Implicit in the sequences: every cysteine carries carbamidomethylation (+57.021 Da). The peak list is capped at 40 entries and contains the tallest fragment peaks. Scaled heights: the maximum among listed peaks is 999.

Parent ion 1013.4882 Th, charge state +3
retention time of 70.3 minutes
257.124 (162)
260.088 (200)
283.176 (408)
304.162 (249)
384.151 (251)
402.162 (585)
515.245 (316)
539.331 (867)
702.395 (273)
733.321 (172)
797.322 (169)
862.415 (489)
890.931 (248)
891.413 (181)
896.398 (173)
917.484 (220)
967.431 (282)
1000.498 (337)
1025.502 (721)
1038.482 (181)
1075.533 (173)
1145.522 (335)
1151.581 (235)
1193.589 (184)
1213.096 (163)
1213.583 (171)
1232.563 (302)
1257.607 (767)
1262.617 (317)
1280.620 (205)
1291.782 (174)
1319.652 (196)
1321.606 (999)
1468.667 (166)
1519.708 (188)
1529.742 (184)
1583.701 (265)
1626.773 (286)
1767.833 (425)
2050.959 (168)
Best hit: SGDAAIVEM[+15.9949]VPGKPMCVESFSQYPPLGR
Confidence: probable, 90%
Elemental formula: C132H208N34O42S3
Calculated mass: 3037.4348 Da
Precursor mass error: +2.6 ppm
Cleavages seen: 10 of 27
Measured neutral mass: 3037.443 Da
Order not fixed by the main ion series: S1-D3, V7-V10, P11-K13, P14-V17, S19-F20, S21-Q22, P24-R28
Peaks accounted for:
260.088  b3
283.176  internal PGK
384.151  b5-H2O
402.162  b5
515.245  b6
539.331  y5
702.395  y6
917.484  y8
1025.502  y18++
1151.581  y10
1262.617  y22++
1280.620  y11
1767.833  y15

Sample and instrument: Species listed for the study: Homo sapiens and Mus musculus. The study maps the composition of the excitatory synapse by proteomics of postsynaptic density (PSD) preparations from human iPSC-derived induced neurons and third-trimester fetal human cortex. It also maps the interactors of the neurodevelopmental disorder proteins CUL3 and DDX3X by immunoprecipitation from adult mouse cortex, with IgG as control. Recorded for this sample: strain: hiPSC-derived induced neurons; material: induced neurons; time: 3 weeks; extract: postsynaptic density fraction. Protease: trypsin. Acquired on Q Exactive with HCD.